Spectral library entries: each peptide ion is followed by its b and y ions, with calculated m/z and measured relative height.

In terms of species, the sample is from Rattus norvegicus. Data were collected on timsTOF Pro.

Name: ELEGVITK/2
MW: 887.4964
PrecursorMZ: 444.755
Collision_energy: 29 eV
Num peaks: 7
248.160 58 y(2)
361.245 83 y(3)
460.313 64 y(4)
517.334 100 y(5)
641.350 43 b(6)
646.377 40 y(6)
759.461 41 y(7)

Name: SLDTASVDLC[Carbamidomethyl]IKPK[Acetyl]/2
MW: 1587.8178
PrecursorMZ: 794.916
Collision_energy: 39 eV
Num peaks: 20
201.123 54 b(2)
286.176 100 y(2)
316.150 31 b(3)
414.271 68 y(3)
417.198 42 b(4)
488.235 49 b(5)
527.355 48 y(4)
575.267 29 b(6)
674.336 35 b(7)
687.386 58 y(5)
789.362 32 b(8)
800.470 38 y(6)
902.447 6 b(9)
915.497 52 y(7)
1014.565 68 y(8)
1062.477 44 b(10)
1101.597 48 y(9)
1172.634 40 y(10)
1273.682 11 y(11)
1303.656 13 b(12)

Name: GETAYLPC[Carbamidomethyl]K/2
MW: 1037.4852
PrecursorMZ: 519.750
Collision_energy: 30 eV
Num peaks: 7
359.156 29 b(4)
404.196 100 y(3)
517.280 15 y(4)
522.219 24 b(5)
680.344 37 y(5)
751.381 32 y(6)
852.428 39 y(7)

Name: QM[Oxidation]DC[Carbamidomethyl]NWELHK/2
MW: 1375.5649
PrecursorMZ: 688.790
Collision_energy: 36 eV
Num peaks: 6
397.256 100 y(3)
526.298 67 y(4)
712.378 56 y(5)
826.421 50 y(6)
986.451 51 y(7)
1101.478 47 y(8)

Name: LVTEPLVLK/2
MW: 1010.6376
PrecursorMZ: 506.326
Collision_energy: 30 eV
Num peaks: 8
260.197 60 y(2)
359.265 23 y(3)
540.303 37 b(5)
569.402 5 y(5)
653.387 9 b(6)
698.445 31 y(6)
799.492 100 y(7)
898.561 29 y(8)

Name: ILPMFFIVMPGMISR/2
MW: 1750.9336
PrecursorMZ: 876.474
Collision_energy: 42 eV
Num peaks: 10
455.269 100 b(4)
602.337 69 b(5)
660.350 58 y(6)
749.405 52 b(6)
791.390 48 y(7)
862.490 60 b(7)
890.459 62 y(8)
1003.543 52 y(9)
1150.611 23 y(10)
1297.680 67 y(11)

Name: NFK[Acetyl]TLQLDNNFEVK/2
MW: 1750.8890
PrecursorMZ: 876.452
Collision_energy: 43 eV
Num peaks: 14
246.181 95 y(2)
375.224 100 y(3)
432.224 86 b(3)
533.272 47 b(4)
636.335 64 y(5)
646.356 48 b(5)
750.378 57 y(6)
774.414 63 b(6)
865.405 36 y(7)
887.499 19 b(7)
978.489 67 y(8)
1106.548 46 y(9)
1219.632 44 y(10)
1320.679 44 y(11)

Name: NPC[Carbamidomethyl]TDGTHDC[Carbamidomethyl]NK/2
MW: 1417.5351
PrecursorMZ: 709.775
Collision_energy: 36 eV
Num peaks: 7
421.186 100 y(3)
746.277 39 b(7)
831.341 54 y(7)
946.368 60 y(8)
998.363 18 b(9)
1047.416 20 y(9)
1158.394 41 b(10)

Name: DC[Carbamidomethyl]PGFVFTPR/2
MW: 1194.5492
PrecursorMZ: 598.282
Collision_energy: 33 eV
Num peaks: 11
272.172 38 y(2)
276.065 18 b(2)
373.219 4 y(3)
430.139 30 b(4)
520.288 23 y(4)
577.208 48 b(5)
619.356 52 y(5)
766.425 20 y(6)
823.344 21 b(7)
823.446 12 y(7)
920.499 100 y(8)

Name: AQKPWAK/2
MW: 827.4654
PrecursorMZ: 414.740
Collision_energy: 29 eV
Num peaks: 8
328.198 21 b(3)
404.229 39 y(3)
425.251 17 b(4)
501.282 100 y(4)
611.330 30 b(5)
629.377 29 y(5)
682.367 11 b(6)
757.436 25 y(6)

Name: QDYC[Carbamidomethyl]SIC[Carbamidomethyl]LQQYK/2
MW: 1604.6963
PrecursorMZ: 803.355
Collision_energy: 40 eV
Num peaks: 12
407.156 51 b(3)
438.235 55 y(3)
566.293 46 y(4)
567.187 61 b(4)
679.377 24 y(5)
767.303 59 b(6)
839.408 100 y(6)
927.333 36 b(7)
952.492 22 y(7)
1039.524 60 y(8)
1199.555 8 y(9)
1362.618 24 y(10)

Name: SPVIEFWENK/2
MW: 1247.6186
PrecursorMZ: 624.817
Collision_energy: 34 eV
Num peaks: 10
284.160 38 b(3)
390.198 26 y(3)
397.245 32 b(4)
526.287 5 b(5)
576.278 100 y(4)
673.356 39 b(6)
723.346 39 y(5)
852.389 56 y(6)
965.473 61 y(7)
1064.541 11 y(8)

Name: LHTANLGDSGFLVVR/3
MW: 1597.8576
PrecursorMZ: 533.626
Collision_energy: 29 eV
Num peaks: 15
317.208 49 y(5)^2
352.198 47 b(3)
373.256 99 y(3)
455.225 76 b(9)^2
486.340 70 y(4)
537.278 100 b(5)
633.408 33 y(5)
650.362 41 b(6)
690.430 41 y(6)
707.383 52 b(7)
777.462 69 y(7)
822.410 36 b(8)
892.489 27 y(8)
949.510 39 y(9)
966.464 53 b(10)

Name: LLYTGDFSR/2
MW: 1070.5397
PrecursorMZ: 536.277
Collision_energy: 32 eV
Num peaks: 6
409.219 100 y(3)
581.268 34 y(5)
682.315 45 y(6)
810.403 38 b(7)
845.379 59 y(7)
958.463 39 y(8)